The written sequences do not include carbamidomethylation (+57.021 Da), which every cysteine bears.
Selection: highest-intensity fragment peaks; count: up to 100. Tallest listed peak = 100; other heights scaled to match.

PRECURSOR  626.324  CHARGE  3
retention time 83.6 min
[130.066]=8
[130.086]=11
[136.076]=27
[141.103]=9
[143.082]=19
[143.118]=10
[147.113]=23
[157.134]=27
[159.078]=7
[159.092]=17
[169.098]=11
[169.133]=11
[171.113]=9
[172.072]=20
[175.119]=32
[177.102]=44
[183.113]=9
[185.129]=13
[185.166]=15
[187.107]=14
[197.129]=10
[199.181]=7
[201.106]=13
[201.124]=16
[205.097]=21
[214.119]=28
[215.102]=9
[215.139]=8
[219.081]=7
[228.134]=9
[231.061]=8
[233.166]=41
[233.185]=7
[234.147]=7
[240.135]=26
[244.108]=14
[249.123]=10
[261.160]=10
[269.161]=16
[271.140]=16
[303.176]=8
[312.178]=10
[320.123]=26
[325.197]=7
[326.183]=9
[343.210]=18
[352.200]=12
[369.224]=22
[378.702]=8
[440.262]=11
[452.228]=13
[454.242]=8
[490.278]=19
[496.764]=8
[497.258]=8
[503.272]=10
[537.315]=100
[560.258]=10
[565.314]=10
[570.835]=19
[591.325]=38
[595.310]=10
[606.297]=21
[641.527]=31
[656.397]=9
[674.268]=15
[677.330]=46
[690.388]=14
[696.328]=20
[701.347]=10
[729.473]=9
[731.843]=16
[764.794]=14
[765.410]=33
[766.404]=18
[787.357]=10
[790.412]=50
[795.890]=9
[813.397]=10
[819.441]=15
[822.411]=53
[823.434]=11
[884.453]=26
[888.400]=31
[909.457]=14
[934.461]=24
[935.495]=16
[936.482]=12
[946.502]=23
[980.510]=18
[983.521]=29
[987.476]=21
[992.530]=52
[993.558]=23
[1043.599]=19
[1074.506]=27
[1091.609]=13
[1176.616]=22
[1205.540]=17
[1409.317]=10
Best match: AAAIGWMPVASGPMPAPPR
Probability: 99%
Theoretical neutral mass: 1875.9488 Da; From protein: A-type voltage-gated potassium channel KCND2 (Kcnd2, Q9Z0V2); Organism: Mus musculus; Stretches of unproven order: I4-M7, P8-A10, S11-G12, P13-M14
What each peak is: 143.082 b_2+; 159.092 immonium W; 175.119 y_1+; 214.119 b_3+; 269.161 y_5++; 352.200 y_3-NH3+; 369.224 y_3+; 440.262 y_4+; 537.315 y_5+; 701.347 b_7+; 765.410 y_7+; 909.457 y_9+; 1176.616 y_12+

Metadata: The biological source of the sample is Mus musculus. The sample: material: brain tryptic digest; dose: 100 ng peptide injected. Proteins were digested with trypsin. Instrument = Q Exactive; fragmentation = HCD.